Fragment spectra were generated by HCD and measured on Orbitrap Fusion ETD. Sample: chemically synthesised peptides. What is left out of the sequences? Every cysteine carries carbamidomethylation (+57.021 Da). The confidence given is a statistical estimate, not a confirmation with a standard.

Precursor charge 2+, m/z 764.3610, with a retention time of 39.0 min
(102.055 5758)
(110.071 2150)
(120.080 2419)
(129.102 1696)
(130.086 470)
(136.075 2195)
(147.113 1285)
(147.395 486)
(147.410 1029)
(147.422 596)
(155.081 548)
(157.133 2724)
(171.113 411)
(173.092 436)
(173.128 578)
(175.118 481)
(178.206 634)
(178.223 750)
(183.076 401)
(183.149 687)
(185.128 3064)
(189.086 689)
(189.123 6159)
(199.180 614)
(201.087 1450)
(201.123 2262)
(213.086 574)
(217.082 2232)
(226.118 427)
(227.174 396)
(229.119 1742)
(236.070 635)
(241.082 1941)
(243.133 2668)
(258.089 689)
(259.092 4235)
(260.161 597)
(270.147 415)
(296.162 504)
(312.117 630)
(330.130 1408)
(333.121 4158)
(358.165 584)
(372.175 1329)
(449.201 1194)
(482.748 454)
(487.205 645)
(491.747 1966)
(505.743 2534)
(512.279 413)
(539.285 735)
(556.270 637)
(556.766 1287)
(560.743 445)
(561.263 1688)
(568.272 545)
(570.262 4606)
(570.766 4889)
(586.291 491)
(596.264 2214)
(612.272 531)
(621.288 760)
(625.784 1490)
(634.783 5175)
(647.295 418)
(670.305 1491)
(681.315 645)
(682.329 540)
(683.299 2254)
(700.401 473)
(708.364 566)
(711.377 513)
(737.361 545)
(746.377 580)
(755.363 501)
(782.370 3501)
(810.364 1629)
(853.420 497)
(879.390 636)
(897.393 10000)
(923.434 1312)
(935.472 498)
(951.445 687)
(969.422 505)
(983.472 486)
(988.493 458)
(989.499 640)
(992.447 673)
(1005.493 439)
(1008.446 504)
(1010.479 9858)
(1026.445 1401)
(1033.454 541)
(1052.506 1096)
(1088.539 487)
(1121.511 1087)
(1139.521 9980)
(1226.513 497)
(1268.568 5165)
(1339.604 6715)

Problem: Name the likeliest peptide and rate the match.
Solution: SELEHSVDLEEALG (very strong, 99%)

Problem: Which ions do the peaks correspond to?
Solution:
y2 189.123
y3 260.161
b2 217.082
b5 596.264
b6 683.299
b7 782.370
b8 897.393
b8^2 449.201
b9 1010.479
b9^2 505.743
b10 1139.521
b10^2 570.262
b11 1268.568
b11^2 634.783
b12 1339.604
b12^2 670.305
y2-H2O 171.113
b8-H2O 879.390
b10-H2O 1121.511
b10-H2O^2 561.263
b11-H2O^2 625.784
a2 189.086
a5 568.272
p-H2O^2 755.363
AL-CO internal 157.133
EA-CO internal 173.092
EA-H2O internal 183.076
AL internal 185.128
EA internal 201.087
DL-CO internal 201.123
DL internal 229.119
EE-H2O internal 241.082
EL internal 243.133
EE internal 259.092
EEA-H2O internal 312.117
EEA internal 330.130
DLE internal 358.165
ELE internal 372.175
DLEE internal 487.205
immonium E 102.055
immonium H 110.071
b10^2 isotope 570.766